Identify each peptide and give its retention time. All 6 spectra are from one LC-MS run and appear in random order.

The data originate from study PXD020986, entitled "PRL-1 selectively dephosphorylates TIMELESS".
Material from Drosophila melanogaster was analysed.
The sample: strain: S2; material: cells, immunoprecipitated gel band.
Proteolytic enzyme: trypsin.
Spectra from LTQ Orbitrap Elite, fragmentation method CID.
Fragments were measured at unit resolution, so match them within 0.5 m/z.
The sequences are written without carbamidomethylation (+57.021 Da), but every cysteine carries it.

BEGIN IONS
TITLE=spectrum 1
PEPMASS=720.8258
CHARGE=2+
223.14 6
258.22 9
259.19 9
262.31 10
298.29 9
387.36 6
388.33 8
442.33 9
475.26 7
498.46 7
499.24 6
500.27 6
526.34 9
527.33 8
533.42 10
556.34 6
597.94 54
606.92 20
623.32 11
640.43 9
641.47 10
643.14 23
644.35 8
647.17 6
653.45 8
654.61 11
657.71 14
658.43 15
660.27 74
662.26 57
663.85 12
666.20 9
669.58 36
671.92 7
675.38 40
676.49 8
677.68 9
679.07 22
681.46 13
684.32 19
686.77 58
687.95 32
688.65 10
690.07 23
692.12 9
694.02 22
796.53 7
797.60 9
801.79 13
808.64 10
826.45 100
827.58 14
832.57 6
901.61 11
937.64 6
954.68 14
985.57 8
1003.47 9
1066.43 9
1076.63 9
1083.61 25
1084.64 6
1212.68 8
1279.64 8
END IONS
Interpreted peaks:
y4+	526.34
y5+	640.43
y7+	826.45
y8+	954.68
y9+	1083.61
y10+	1212.68
y10++	606.92
y2-H2O+	258.22
y5-NH3+	623.32
y8-NH3+	937.64
y10-H2O++	597.94
b9-NH3+	985.57
y7+ iso1	827.58
y9+ iso1	1084.64
Rank 1: VEEEKGENSYEK
ID confidence: 0.99
Elution time: 19.0 minutes

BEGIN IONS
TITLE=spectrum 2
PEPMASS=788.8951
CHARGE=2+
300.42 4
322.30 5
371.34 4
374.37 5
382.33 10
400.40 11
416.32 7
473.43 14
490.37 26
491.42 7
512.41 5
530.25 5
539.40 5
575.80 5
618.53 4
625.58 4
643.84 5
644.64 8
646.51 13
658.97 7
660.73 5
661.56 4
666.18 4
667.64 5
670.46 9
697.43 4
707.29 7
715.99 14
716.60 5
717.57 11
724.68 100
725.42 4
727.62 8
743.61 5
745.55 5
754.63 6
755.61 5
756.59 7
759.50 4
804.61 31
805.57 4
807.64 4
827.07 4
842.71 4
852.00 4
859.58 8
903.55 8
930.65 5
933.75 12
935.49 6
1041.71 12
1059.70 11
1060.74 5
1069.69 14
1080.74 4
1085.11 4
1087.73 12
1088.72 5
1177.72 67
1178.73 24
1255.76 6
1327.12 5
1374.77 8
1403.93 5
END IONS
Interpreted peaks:
y2+	322.30
y4+	490.37
y6+	646.51
y7+	717.57
y8+	804.61
y9+	933.75
y10+	1080.74
y11+	1177.72
y12++	667.64
y13++	724.68
b3+	400.40
b5+	644.64
b10+	1087.73
b12+	1255.76
y4-NH3+	473.43
b3-H2O+	382.33
b6-NH3+	756.59
b10-H2O+	1069.69
a6+	745.55
a8+	903.55
a10+	1059.70
y4+ iso1	491.42
y8+ iso1	805.57
b10+ iso1	1088.72
y11+ iso1	1178.73
Rank 1: ENRPFESAGVPAFR
ID confidence: 0.99
Elution time: 50.3 minutes

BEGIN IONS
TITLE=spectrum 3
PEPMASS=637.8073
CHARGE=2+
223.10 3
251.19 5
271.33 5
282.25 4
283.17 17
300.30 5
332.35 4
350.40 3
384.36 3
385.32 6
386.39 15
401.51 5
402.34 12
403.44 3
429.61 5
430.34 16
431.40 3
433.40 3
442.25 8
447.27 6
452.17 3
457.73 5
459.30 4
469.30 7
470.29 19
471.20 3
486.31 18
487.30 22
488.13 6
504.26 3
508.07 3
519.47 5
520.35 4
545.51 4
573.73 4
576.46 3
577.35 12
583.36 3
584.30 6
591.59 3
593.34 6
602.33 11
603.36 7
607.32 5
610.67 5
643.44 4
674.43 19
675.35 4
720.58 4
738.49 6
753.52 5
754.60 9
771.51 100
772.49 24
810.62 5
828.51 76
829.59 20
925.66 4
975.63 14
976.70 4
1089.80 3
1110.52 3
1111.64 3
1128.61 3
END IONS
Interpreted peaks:
y3+	332.35
y4+	433.40
y5+	520.35
y6+	577.35
y7+	674.43
y8+	771.51
y8++	386.39
y9+	828.51
y10+	975.63
b3+	300.30
b4+	447.27
b5+	504.26
y8-H2O+	753.52
b3-H2O+	282.25
b3-NH3+	283.17
b4-NH3+	430.34
b5-H2O+	486.31
b5-NH3+	487.30
b6-H2O+	583.36
b6-NH3+	584.30
b8-NH3+	738.49
b12-H2O+	1110.52
b12-NH3+	1111.64
b4-NH3+ iso1	431.40
b5-NH3+ iso1	488.13
y7+ iso1	675.35
y8+ iso1	772.49
y9+ iso1	829.59
y10+ iso1	976.70
Rank 1: QGNFGPPGSTGQK
ID confidence: 0.99
Elution time: 28.6 minutes

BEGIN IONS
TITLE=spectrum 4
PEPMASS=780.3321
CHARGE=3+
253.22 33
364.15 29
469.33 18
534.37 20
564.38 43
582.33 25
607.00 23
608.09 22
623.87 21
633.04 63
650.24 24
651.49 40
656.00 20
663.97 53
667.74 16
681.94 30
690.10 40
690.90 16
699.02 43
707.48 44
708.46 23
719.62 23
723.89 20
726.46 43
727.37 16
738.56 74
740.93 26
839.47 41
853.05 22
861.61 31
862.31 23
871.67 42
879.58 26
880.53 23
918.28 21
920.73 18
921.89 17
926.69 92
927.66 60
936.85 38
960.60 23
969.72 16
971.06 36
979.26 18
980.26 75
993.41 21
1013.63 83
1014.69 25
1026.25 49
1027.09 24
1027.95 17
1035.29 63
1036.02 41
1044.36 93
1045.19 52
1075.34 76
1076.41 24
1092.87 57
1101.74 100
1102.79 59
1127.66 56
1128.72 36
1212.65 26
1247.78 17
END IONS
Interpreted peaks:
y7+	651.49
y8+	738.56
y9+	839.47
y10+	926.69
y11+	1013.63
y12+	1127.66
y13++	633.04
y21++	1044.36
y22++	1101.74
b2+	253.22
b4+	469.33
b5+	582.33
b7+	726.46
b9+	960.60
b11+	1212.65
b11++	607.00
b12++	663.97
b13++	707.48
b7++ or b3-H2O+	364.15
y6+ or y12++	564.38
y18++ or b17-H2O++	879.58
b7+ iso1	727.37
y10+ iso1	927.66
y11+ iso1	1014.69
y12+ iso1	1128.72
Rank 1: HDESLGSYADHNSSTSSGGFAGR
ID confidence: 0.99
Elution time: 40.4 minutes

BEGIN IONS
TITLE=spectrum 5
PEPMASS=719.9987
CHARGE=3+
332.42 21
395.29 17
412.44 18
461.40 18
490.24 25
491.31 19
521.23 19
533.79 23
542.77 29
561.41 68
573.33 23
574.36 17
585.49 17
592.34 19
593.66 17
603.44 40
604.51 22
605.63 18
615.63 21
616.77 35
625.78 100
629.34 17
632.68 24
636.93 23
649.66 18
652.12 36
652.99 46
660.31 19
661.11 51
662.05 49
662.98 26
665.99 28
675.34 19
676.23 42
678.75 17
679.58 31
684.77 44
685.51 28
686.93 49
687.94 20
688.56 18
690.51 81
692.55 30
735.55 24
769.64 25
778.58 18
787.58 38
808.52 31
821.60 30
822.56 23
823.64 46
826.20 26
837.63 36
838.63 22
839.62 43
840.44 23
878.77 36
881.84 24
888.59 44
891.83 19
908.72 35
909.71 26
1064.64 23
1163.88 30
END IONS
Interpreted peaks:
y5+	603.44
y6+	690.51
y7+	837.63
y8+	908.72
y17+++	649.66
b5+	592.34
b6+	679.58
b7+	839.62
b9+	1064.64
b10++	561.41
b11++	625.78
b14++	778.58
b16++	878.77
y5-H2O+	585.49
b3-H2O+	332.42
b14-H2O++	769.64
b15-H2O++	826.20
y7+ iso1	838.63
b7+ iso1	840.44
y8+ iso1	909.71
Rank 1: [Gln->pyro-Glu]-QTHIESCPQGEAFSISQQK
ID confidence: 0.99
Elution time: 46.6 minutes

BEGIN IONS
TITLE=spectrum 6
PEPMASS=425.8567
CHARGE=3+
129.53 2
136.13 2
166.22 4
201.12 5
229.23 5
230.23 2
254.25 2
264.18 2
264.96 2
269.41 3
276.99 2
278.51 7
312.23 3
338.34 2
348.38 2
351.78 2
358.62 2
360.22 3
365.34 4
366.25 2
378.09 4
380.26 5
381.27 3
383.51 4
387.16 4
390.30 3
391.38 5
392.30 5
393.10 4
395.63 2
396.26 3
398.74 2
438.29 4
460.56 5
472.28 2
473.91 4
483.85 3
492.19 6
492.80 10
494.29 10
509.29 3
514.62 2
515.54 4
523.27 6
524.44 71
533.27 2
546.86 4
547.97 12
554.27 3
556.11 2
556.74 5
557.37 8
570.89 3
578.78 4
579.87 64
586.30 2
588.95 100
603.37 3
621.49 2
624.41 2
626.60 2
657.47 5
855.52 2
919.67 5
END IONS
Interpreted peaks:
y3+	365.34
y4+	494.29
y5+	657.47
y8++	524.44
y9++	588.95
b2+	229.23
b4+	472.28
y9-H2O++	579.87
immonium Y	136.13
Rank 1: VEKDM[Oxidation]YEM[Oxidation]AK
ID confidence: 0.99
Elution time: 19.1 minutes